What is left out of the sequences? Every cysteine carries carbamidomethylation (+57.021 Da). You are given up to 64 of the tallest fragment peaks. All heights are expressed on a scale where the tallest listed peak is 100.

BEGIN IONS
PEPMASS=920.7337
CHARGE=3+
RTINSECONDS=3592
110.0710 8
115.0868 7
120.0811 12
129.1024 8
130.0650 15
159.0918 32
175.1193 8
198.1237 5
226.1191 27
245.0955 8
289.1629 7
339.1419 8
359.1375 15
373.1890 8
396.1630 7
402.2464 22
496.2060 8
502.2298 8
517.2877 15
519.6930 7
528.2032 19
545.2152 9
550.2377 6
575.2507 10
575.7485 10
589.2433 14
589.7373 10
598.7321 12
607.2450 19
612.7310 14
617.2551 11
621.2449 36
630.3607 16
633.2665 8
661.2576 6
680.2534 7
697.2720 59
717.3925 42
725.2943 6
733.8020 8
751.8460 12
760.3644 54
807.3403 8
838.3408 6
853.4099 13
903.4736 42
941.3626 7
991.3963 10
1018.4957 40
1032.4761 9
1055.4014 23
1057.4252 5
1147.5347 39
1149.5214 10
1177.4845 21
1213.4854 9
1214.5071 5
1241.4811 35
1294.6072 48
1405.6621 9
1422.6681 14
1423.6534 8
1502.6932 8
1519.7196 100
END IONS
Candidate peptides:
1. SNHGPGM(ox)PM(ox)NWPQFEDWSIDLNR (confidence 0.99)
PTMs: oxidation on M7 and oxidation on M9
Chemical formula: C120H170N34O38S2
Precursor error: -2.3 ppm
Backbone bonds with an ion: 17 of 22
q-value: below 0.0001
Protein's organism: Scophthalmus maximus
Precursor neutral mass: 2759.179 Da
Peak identities: 1519.7196 (y12), 697.2720 (b7), 760.3644 (y12(2+)), 1294.6072 (y10), 903.4736 (y7), 717.3925 (y6), 1018.4957 (y8), 1147.5347 (y9), 621.2449 (b11(2+)), 1241.4811 (b11), 159.0918 (imm(W)), 226.1191 (PQ internal), 1055.4014 (b10), 402.2464 (y3), 1177.4845 (b11-CH4SO), 528.2032 (b10(2+)), 630.3607 (y5), 359.1375 (PM(ox)N internal), 1422.6681 (y11), 612.7310 (b11-NH3(2+)), 853.4099 (y13(2+)), 751.8460 (y12-NH3(2+)), 120.0811 (imm(F)), 617.2551 (PQFED internal), 1213.4854 (a11), 1032.4761 (y16(2+)), 545.2152 (PM(ox)NW internal), 339.1419 (b3), 175.1193 (y1), 110.0710 (imm(H)), 1502.6932 (y12-NH3), 245.0955 (M(ox)P internal), 733.8020 (b13(2+)), 807.3403 (b14(2+)), 502.2298 (PQFE internal), 373.1890 (PQF internal), 519.6930 (b10-NH3(2+)), 941.3626 (b9), 680.2534 (b7-NH3), 289.1629 (y2), 396.1630 (b4), 725.2943 (b13-NH3(2+)), 550.2377 (b6), 661.2576 (b12-NH3(2+)), 198.1237 (PQ-CO internal), 1057.4252 (b18-NH3(2+))

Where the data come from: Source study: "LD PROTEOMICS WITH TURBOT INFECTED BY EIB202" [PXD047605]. Sample species: Scophthalmus maximus. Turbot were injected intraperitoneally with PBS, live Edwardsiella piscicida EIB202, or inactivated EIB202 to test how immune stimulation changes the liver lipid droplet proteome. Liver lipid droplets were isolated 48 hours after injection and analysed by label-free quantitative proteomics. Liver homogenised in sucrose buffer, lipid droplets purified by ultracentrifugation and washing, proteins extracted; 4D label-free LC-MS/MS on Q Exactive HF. The sample: material: liver lipid droplets; time: 48 hours post-injection; treatment: PBS injection (control). Digested with trypsin. How were the spectra acquired? On Q Exactive HF, using HCD.